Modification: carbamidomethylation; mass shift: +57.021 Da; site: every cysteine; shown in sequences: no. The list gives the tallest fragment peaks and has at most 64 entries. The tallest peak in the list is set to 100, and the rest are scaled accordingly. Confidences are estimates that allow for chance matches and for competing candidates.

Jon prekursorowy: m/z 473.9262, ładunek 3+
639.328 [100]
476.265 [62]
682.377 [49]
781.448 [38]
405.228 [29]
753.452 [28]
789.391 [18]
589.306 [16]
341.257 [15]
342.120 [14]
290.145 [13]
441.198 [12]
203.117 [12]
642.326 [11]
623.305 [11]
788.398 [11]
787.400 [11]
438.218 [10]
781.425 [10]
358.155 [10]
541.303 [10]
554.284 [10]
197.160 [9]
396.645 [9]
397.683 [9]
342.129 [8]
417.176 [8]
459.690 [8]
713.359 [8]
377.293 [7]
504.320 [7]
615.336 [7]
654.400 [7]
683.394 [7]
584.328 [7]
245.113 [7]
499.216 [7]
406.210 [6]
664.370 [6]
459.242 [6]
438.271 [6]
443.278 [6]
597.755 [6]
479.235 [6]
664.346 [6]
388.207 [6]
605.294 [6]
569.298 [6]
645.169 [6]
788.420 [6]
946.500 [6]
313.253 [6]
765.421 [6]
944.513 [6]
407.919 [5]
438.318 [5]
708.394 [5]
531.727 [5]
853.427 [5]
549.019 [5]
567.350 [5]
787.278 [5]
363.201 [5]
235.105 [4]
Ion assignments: y3 at 405.228; y3++ at 203.117; y4 at 476.265; y5 at 639.328; y7 at 853.427; b3 at 341.257; b5 at 567.350; b6 at 682.377; b7 at 781.448; b8 at 944.513; y3-NH3 at 388.207; y4-NH3 at 459.242; b6-H2O at 664.370; a7 at 753.452; int. PED at 342.129; int. PEDV at 441.198
First choice: KVLPEDVYAVMR
Conf.: firm
Alternatives: n/a
Calculated mass: 1418.7592 Da
Intensity explained: 51%
Bonds covered: 6 of 11
Observed mass: 1418.757 Da

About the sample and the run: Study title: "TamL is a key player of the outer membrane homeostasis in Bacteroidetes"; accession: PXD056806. organism=Flavobacterium johnsoniae. Sample conditions: medium: CYE medium. The peptides result from digestion with trypsin. For these measurements the instrument was timsTOF Pro.